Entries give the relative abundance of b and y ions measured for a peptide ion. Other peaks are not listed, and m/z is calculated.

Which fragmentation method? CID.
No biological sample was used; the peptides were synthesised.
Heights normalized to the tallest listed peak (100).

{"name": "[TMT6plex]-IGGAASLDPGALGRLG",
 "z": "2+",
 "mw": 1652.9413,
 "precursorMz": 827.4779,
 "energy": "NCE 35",
 "x": [343.254, 457.297, 528.334, 599.371, 686.403, 733.420, 740.441, 789.962, 799.488, 914.514, 1126.621, 1311.702],
 "intensity": [2, 1, 3, 3, 3, 1, 100, 1, 2, 89, 1, 3],
 "label": ["b1", "b3", "b4", "b5", "b6", "b14^2", "y8", "b15^2", "b7", "b8", "y12", "y15"]}

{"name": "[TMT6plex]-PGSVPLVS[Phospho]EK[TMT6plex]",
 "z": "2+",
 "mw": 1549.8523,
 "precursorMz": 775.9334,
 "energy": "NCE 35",
 "x": [376.276, 384.244, 442.738, 471.276, 491.265, 505.318, 540.799, 570.345, 584.315, 667.398, 672.317, 780.482, 879.550, 884.469, 981.522, 1046.548, 1080.590, 1175.591, 1224.644],
 "intensity": [37, 5, 3, 13, 5, 33, 8, 100, 5, 5, 12, 4, 16, 21, 49, 5, 3, 10, 7],
 "label": ["y1", "b2", "y5^2", "b3", "y6^2", "y2", "y7^2", "b4", "y8^2", "b5", "y3", "b6", "b7", "y5", "y6", "b8", "y7", "b9", "y9"]}

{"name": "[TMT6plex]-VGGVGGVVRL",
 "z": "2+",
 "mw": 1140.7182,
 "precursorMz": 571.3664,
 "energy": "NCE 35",
 "x": [288.203, 300.695, 329.239, 386.260, 387.271, 407.251, 443.282, 505.819, 542.350, 543.361, 599.371, 600.383, 656.393, 699.451, 755.461, 756.473, 813.494, 854.530],
 "intensity": [3, 4, 37, 7, 4, 3, 9, 70, 21, 6, 6, 15, 21, 4, 49, 26, 100, 27],
 "label": ["y2", "y6^2", "b1", "b2", "y3", "y9^2", "b3", "b9^2", "b4", "y5", "b5", "y6", "b6", "y7", "b7", "y8", "y9", "b8"]}

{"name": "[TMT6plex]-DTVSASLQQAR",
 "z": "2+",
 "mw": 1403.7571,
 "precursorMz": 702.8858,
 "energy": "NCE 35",
 "x": [246.156, 345.197, 374.215, 446.245, 502.273, 545.313, 615.357, 632.345, 773.426, 790.414, 860.458, 903.498, 959.527, 1031.557, 1060.575, 1159.616, 1230.653],
 "intensity": [4, 62, 7, 42, 12, 49, 21, 43, 43, 56, 100, 29, 46, 39, 82, 19, 21],
 "label": ["y2", "b1", "y3", "b2", "y4", "b3", "y5", "b4", "y7", "b6", "y8", "b7", "y9", "b8", "y10", "b9", "b10"]}

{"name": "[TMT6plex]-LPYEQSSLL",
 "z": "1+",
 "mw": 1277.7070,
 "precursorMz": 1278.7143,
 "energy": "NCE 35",
 "x": [440.307, 547.309, 603.370, 676.351, 732.413, 860.472, 936.467, 947.504, 1034.536, 1147.620],
 "intensity": [2, 2, 11, 1, 42, 39, 52, 36, 72, 100],
 "label": ["b2", "y5", "b3", "y6", "b4", "b5", "y8", "b6", "b7", "b8"]}

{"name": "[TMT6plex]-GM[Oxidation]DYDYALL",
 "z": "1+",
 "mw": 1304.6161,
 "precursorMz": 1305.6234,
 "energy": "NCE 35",
 "x": [549.254, 712.317, 827.344, 872.404, 990.408, 1061.445, 1174.529],
 "intensity": [17, 5, 57, 5, 32, 67, 100],
 "label": ["b3", "b4", "b5", "y7", "b6", "b7", "b8"]}

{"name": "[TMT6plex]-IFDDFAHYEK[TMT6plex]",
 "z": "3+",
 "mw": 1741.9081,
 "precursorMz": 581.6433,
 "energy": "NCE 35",
 "x": [334.694, 343.254, 376.276, 403.224, 438.742, 490.323, 505.318, 512.277, 538.274, 569.790, 605.350, 619.806, 627.304, 668.382, 684.327, 700.838, 720.377, 805.441, 867.445, 876.478, 938.482, 1075.541],
 "intensity": [1, 4, 28, 65, 9, 3, 70, 44, 49, 34, 29, 14, 2, 100, 12, 5, 56, 11, 14, 1, 71, 1],
 "label": ["y3^2", "b1", "y1", "y4^2", "y5^2", "b2", "y2", "y6^2", "b7^2", "y7^2", "b3", "b8^2", "y8^2", "y3", "b9^2", "y9^2", "b4", "y4", "b5", "y5", "b6", "b7"]}

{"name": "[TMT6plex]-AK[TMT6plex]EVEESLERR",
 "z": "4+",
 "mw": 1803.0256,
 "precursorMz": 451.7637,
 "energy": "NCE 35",
 "x": [166.114, 175.119, 230.635, 287.177, 301.207, 329.736, 331.220, 382.863, 394.258, 395.214, 443.792, 459.736, 460.263, 501.949, 508.313, 509.270, 543.979, 572.834, 573.347, 616.350, 658.465, 660.379, 672.892, 737.414],
 "intensity": [32, 16, 7, 6, 2, 4, 88, 2, 30, 39, 19, 2, 5, 4, 100, 18, 28, 68, 44, 25, 1, 2, 8, 28],
 "label": ["y2^2", "y1", "y3^2", "y4^2", "b1", "b2^2", "y2", "y9^3", "b3^2", "y6^2", "b4^2", "y7^2", "y3", "y10^3", "b5^2", "y8^2", "b10^3", "b6^2", "y4", "b7^2", "b2", "y5", "b8^2", "b9^2"]}

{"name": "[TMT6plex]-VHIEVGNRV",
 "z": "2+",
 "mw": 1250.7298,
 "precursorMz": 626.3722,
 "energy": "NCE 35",
 "x": [223.130, 274.187, 329.239, 354.716, 388.230, 393.727, 404.250, 432.761, 445.252, 462.257, 466.298, 489.782, 544.320, 567.833, 579.382, 673.363, 708.424, 786.447, 807.493, 864.514, 923.506, 978.557],
 "intensity": [2, 2, 54, 9, 3, 3, 7, 5, 19, 17, 37, 7, 83, 84, 33, 33, 84, 36, 20, 6, 100, 6],
 "label": ["y4^2", "y2", "b1", "b4^2", "y3", "y7^2", "b5^2", "b6^2", "y4", "y8^2", "b2", "b7^2", "y5", "b8^2", "b3", "y6", "b4", "y7", "b5", "b6", "y8", "b7"]}

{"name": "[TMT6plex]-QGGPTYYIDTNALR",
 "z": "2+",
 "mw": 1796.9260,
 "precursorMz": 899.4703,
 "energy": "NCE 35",
 "x": [288.203, 358.229, 359.240, 401.725, 415.250, 472.272, 473.283, 569.324, 574.331, 670.372, 689.358, 692.349, 802.442, 833.435, 965.505, 996.499, 1109.583, 1128.568, 1224.610, 1229.616, 1325.657, 1326.669, 1383.690, 1439.700, 1440.712, 1510.738, 1623.822],
 "intensity": [1, 13, 5, 2, 8, 15, 9, 1, 100, 16, 8, 2, 8, 20, 15, 18, 14, 8, 93, 1, 6, 14, 8, 6, 28, 7, 9],
 "label": ["y2", "b1", "y3", "y7^2", "b2", "b3", "y4", "b4", "y5", "b5", "y6", "y12^2", "y7", "b6", "y8", "b7", "b8", "y9", "b9", "y10", "b10", "y11", "y12", "b11", "y13", "b12", "b13"]}

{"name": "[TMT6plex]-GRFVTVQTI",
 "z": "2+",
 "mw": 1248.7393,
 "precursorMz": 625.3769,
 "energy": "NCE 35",
 "x": [233.150, 345.218, 361.208, 395.742, 443.293, 445.276, 509.306, 559.830, 561.324, 590.361, 689.430, 790.477, 889.546, 1017.604, 1118.652],
 "intensity": [7, 2, 2, 6, 2, 10, 100, 77, 4, 1, 5, 4, 16, 21, 2],
 "label": ["y2", "b4^2", "y3", "b5^2", "b2", "b6^2", "b7^2", "b8^2", "y5", "b3", "b4", "b5", "b6", "b7", "b8"]}

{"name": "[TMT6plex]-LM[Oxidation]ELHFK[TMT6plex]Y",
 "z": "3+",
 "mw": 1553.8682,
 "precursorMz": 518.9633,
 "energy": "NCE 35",
 "x": [182.081, 343.254, 412.237, 435.241, 468.779, 490.290, 508.775, 539.339, 619.332, 686.407, 687.404, 732.416, 823.466, 869.475],
 "intensity": [3, 1, 50, 82, 100, 4, 18, 47, 53, 86, 37, 36, 10, 3],
 "label": ["y1", "b1", "y4^2", "b5^2", "y5^2", "b2", "b6^2", "y2", "b3", "y3", "b7^2", "b4", "y4", "b5"]}

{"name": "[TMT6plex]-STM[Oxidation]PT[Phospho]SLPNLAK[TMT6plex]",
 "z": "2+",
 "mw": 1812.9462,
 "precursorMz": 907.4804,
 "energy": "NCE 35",
 "x": [317.202, 376.276, 418.250, 442.792, 447.313, 486.308, 560.397, 565.285, 576.815, 625.341, 662.338, 674.440, 749.383, 771.493, 843.352, 884.577, 930.384, 971.609, 1043.468, 1152.623, 1249.675, 1254.564, 1367.648, 1396.711, 1438.685, 1497.759],
 "intensity": [4, 55, 13, 1, 10, 2, 11, 45, 2, 1, 3, 5, 3, 100, 90, 21, 4, 63, 24, 22, 30, 2, 2, 3, 20, 4],
 "label": ["b1", "y1", "b2", "y6^2", "y2", "y7^2", "y3", "b3", "y8^2", "y9^2", "b4", "y4", "y11^2", "y5", "b5", "y6", "b6", "y7", "b7", "y8", "y9", "b9", "b10", "y10", "b11", "y11"]}